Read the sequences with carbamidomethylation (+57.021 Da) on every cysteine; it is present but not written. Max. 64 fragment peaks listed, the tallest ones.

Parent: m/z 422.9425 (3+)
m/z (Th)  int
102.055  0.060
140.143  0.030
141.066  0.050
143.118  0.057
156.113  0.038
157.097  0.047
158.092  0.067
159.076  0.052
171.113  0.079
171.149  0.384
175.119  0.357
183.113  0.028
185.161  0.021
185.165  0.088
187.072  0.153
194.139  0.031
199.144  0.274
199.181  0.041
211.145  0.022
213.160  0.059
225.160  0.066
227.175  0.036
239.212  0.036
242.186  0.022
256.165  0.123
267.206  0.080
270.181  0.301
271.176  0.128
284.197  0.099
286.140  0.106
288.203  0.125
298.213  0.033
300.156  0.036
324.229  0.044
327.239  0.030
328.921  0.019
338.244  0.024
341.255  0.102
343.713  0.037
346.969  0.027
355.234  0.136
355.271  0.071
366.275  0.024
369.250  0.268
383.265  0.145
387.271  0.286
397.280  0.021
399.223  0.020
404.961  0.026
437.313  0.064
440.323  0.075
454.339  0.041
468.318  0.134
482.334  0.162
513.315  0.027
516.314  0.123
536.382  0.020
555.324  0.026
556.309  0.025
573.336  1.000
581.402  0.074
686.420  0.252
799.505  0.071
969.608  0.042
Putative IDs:
#1 VVVGLLLGEVIR	99%
Matched intensity: 84%; From protein: Trigger factor (tig, P0A851); Neutral mass: 1265.806 Da
Fragment ions:
y1: 175.119
y2: 288.203
y3: 387.271
y3 2+: 194.139
y4: 516.314
y5: 573.336
y6: 686.420
y6 2+: 343.713
y7: 799.505
y9: 969.608
b2: 199.144
b3: 298.213
b4: 355.234
b5: 468.318
b6: 581.402
y1-NH3: 158.092
y2-NH3: 271.176
y5-H2O: 555.324
y5-NH3: 556.309
a2: 171.149
a4: 327.239
a5: 440.323
internal-GL-CO: 143.118
internal-VG: 157.097
internal-GE-CO: 159.076
internal-GL: 171.113
internal-VI-CO: 185.165
internal-GE: 187.072
internal-LL-CO: 199.181
internal-VI: 213.160
internal-LL: 227.175
internal-VVG: 256.165
internal-VGL: 270.181
internal-GLL: 284.197
internal-GEV: 286.140
internal-LGE: 300.156
internal-VVGL: 369.250
internal-VGLL: 383.265
internal-GLLL: 397.280
internal-LGEV: 399.223
E immonium: 102.055

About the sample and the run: The sample is from Escherichia coli. The sample: strain: K-12 BW25113; material: cell lysate (soluble high molecular weight proteome); treatment: crosslinked with disuccinimidyl suberate; extract: SEC fractions pooled, SCX and hSAX fractionation; fraction: SCX 18, hSAX 10. Enzymatic digestion was performed using trypsin. The instrument was Q Exactive.